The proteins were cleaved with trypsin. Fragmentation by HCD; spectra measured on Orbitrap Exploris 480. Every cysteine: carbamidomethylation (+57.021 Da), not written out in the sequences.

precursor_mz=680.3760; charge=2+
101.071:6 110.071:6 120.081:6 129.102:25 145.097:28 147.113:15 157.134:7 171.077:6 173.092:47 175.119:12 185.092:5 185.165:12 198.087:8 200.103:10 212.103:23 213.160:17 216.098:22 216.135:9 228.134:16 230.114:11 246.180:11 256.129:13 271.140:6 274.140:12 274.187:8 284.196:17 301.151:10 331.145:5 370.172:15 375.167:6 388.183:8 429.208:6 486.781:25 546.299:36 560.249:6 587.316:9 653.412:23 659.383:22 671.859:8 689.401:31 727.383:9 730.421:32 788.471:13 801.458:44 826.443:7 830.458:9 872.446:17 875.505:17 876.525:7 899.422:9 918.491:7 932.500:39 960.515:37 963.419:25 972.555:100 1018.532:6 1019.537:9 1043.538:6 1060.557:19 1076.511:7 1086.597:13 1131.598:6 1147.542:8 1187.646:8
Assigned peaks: y1 147.11; y2 246.18; y6 689.40; y7 788.47; y8 875.51; y9 972.56; y9++ 486.78; y10 1086.60; y11 1187.65; b2 173.09; b3 274.14; b4 388.18; y1-H2O 129.10; b3-H2O 256.13; b4-H2O 370.17; a2 145.10; prec-NH3++ 671.86; internal-GCL 331.15
Top hit: TATNPSVGCLIVK
Reliability: high
Formula: C58H102N16O19S
Precursor error: +10.8 ppm
Cleavages seen: 8 of 12
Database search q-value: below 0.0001